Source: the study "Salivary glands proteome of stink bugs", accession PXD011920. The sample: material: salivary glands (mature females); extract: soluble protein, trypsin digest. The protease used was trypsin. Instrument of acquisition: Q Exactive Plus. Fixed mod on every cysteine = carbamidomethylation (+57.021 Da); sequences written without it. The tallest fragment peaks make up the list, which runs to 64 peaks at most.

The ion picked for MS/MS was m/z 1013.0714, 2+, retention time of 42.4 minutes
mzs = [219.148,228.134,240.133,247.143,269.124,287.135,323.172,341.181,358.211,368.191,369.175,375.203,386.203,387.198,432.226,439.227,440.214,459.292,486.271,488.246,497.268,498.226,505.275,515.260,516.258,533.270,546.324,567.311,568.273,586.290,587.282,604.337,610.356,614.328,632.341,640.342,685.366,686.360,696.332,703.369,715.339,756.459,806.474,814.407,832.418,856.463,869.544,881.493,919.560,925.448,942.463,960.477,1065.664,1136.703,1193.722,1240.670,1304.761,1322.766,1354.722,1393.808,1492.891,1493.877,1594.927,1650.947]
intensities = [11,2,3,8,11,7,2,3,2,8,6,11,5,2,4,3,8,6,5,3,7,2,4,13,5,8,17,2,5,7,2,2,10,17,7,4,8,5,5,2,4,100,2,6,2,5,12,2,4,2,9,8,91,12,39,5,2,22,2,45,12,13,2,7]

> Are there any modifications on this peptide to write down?
Negative.

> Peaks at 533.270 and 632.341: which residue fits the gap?
gap=99.071; residue=valine (V); residue mass=99.068

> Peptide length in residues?
The peptide is 20 residues long.

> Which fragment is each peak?
219.148 [a2] | 228.134 [int(VQ)] | 247.143 [b2] | 269.124 [int(QGT-H2O)] | 287.135 [int(QGT)] | 375.203 [b3] | 386.203 [int(VQGT)] | 432.226 [b4] | 459.292 [y4] | 497.268 [int(PISAQ)] | 505.275 [a5] | 515.260 [b5-H2O] | 533.270 [b5] | 546.324 [y5] | 610.356 [int(PISAQL)] | 614.328 [b6-H2O] | 632.341 [b6] | 685.366 [b7-H2O] | 703.369 [b7] | 756.459 [y7] | 814.407 [b8-H2O] | 832.418 [b8] | 869.544 [y8] | 881.493 [y18-NH3++] | 942.463 [b10-H2O] | 960.477 [b10] | 1065.664 [y10] | 1136.703 [y11] | 1193.722 [y12] | 1304.761 [y13-H2O] | 1322.766 [y13] | 1393.808 [y14] | 1650.947 [y17]

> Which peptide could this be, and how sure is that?
FVQGTVAEGAPVIPISAQLK - 99%